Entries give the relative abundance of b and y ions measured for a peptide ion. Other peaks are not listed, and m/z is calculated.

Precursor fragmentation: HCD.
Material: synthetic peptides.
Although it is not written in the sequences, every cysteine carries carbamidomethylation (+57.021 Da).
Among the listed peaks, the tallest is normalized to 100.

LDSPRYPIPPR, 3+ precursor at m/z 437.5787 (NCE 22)
175.119	4	y1
185.116	5	y3(2+)
229.118	21	b2
272.172	2	y2
285.156	1	b5(2+)
290.184	2	y5(2+)
316.150	3	b3
366.687	4	b6(2+)
369.224	56	y3
415.214	12	b7(2+)
449.767	1	y7(2+)
471.756	5	b8(2+)
482.309	2	y4
498.293	19	y8(2+)
541.809	100	y9(2+)
569.304	1	b5
579.361	3	y5
599.322	78	y10(2+)
732.367	8	b6
742.425	1	y6
829.420	2	b7
942.504	2	b8

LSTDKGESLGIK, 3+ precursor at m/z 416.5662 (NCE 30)
147.113	97	y1
201.123	52	b2
260.197	23	y2
317.218	9	y3
430.302	10	y4
473.764	11	y9(2+)
517.334	13	y5
524.288	45	y10(2+)
567.804	100	y11(2+)
646.377	21	y6
703.398	53	y7
831.493	10	y8
946.520	14	y9

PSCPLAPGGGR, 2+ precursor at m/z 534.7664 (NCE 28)
175.119	1	y1
185.092	8	b2
345.123	25	b3
346.183	1	y4
362.709	9	y8(2+)
442.724	43	y9(2+)
443.236	49	y5
486.240	1	y10(2+)
514.273	13	y6
555.260	4	b5
626.297	8	b6
627.357	6	y7
724.410	100	y8
884.441	15	y9
971.473	14	y10

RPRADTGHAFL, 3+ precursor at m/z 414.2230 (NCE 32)
132.102	4	y1
205.635	1	b3(2+)
254.161	1	b2
279.170	9	y2
298.667	8	b5(2+)
349.191	1	b6(2+)
377.701	21	b7(2+)
410.262	1	b3
446.231	100	b8(2+)
481.749	38	b9(2+)
542.780	1	y10(2+)
555.284	3	b10(2+)
596.326	2	b5
645.336	1	y6
697.374	1	b6
754.395	2	b7
891.454	1	b8

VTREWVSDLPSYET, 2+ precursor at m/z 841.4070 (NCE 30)
120.066	6	y1
201.123	2	b2
249.108	7	y2
357.224	4	b3
412.171	8	y3
429.727	1	b7(2+)
486.267	5	b4
487.241	13	b8(2+)
499.203	1	y4
543.783	7	b9(2+)
592.309	3	b10(2+)
596.256	56	y5
635.825	2	b11(2+)
672.346	10	b5
709.340	5	y6
717.357	1	b12(2+)
771.415	23	b6
781.878	1	b13(2+)
858.447	6	b7
911.399	1	y8
973.474	100	b8
1086.558	98	b9
1183.611	1	b10
1270.643	19	b11
1433.706	10	b12
1481.691	1	y12
1562.749	1	b13

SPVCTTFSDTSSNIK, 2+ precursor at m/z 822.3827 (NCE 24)
147.113	14	y1
185.092	36	b2
260.197	9	y2
284.160	57	b3
374.240	7	y3
444.191	56	b4
461.272	11	y4
545.239	32	b5
548.304	16	y5
646.286	28	b6
649.352	28	y6
680.806	24	y12(2+)
730.340	21	y13(2+)
764.378	25	y7
778.867	59	y14(2+)
793.355	25	b7
851.411	89	y8
880.387	4	b8
995.414	16	b9
998.479	76	y9
1099.527	83	y10
1200.574	100	y11
1360.605	99	y12
1384.568	3	b13
1459.673	21	y13
1497.653	6	b14

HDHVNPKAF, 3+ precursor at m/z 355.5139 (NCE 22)
166.086	83	y1
183.113	55	y3(2+)
195.580	14	b3(2+)
231.639	8	y4(2+)
237.123	15	y2
245.114	21	b4(2+)
253.093	16	b2
302.135	100	b5(2+)
365.218	13	y3
390.152	95	b3
414.709	13	b7(2+)
450.228	33	b8(2+)
462.271	92	y4
489.220	31	b4
576.314	47	y5
603.263	23	b5

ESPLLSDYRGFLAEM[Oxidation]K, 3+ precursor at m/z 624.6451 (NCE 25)
147.113	1	y1
217.082	8	b2
294.148	5	y2
304.160	1	y5(2+)
314.135	1	b3
377.694	1	y6(2+)
406.205	1	y7(2+)
423.191	1	y3
427.219	2	b4
484.255	1	y8(2+)
494.228	3	y4
540.303	2	b5
565.787	42	y9(2+)
607.312	2	y5
623.300	14	y10(2+)
627.335	1	b6
666.816	100	y11(2+)
723.358	67	y12(2+)
725.372	1	b13(2+)
742.362	1	b7
754.380	1	y6
779.900	17	y13(2+)
811.402	1	y7
828.427	36	y14(2+)
871.943	1	y15(2+)
1130.566	1	y9
1332.625	1	y11
1445.709	1	y12

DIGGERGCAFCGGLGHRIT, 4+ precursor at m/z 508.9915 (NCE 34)
120.066	68	y1
195.115	1	y5(3+)
229.118	42	b2
233.150	21	y2
263.658	15	y4(2+)
286.140	4	b3
292.169	27	y5(2+)
348.711	14	y6(2+)
377.222	15	y7(2+)
389.251	17	y3
405.733	21	y8(2+)
485.748	33	y9(2+)
526.310	23	y4
532.235	2	b10(2+)
583.331	92	y5
594.801	2	y11(2+)
602.283	100	y17(3+)
696.415	16	y6
753.437	22	y7
810.458	65	y8
970.489	29	y9
1117.557	2	y10

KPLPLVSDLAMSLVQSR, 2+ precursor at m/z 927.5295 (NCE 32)
175.119	18	y1
226.155	24	b2
262.151	5	y2
339.239	88	b3
390.210	8	y3
489.278	7	y4
549.376	5	b5
602.362	5	y5
648.444	18	b6
689.394	13	y6
758.414	20	y14(2+)
814.956	8	y15(2+)
820.435	17	y7
850.503	8	b8
863.482	5	y16(2+)
891.472	20	y8
1004.556	32	y9
1119.583	11	y10
1206.615	55	y11
1305.683	27	y12
1418.767	9	y13
1464.849	4	b14
1515.820	100	y14
1628.904	15	y15
1725.957	6	y16

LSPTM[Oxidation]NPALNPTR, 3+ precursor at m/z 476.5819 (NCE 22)
175.119	6	y1
201.123	28	b2
244.135	4	y4(2+)
300.677	10	y5(2+)
373.219	70	y3
384.722	22	y7(2+)
441.743	6	y8(2+)
487.262	94	y4
546.259	5	b5
600.346	100	y5
614.311	46	y11(2+)
657.827	6	y12(2+)
660.302	91	b6
671.383	11	y6
768.436	8	y7
828.392	50	b8
941.476	8	b9

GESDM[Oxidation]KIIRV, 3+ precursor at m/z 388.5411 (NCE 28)
118.086	9	y1
187.071	58	b2
274.103	3	b3
274.187	29	y2
314.729	7	y5(2+)
387.271	100	y3
388.247	29	y6(2+)
445.760	17	y7(2+)
489.276	61	y8(2+)
500.355	95	y4
628.450	45	y5
775.486	4	y6

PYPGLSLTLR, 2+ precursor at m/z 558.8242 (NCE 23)
175.119	1	y1
261.123	64	b2
288.203	1	y2
358.176	1	b3
389.251	1	y3
415.198	1	b4
428.766	97	y8(2+)
502.335	1	y4
510.298	12	y9(2+)
528.282	2	b5
589.367	4	y5
615.314	1	b6
702.451	1	y6
728.398	1	b7
759.472	4	y7
829.445	1	b8
856.525	100	y8
942.529	1	b9
1019.588	2	y9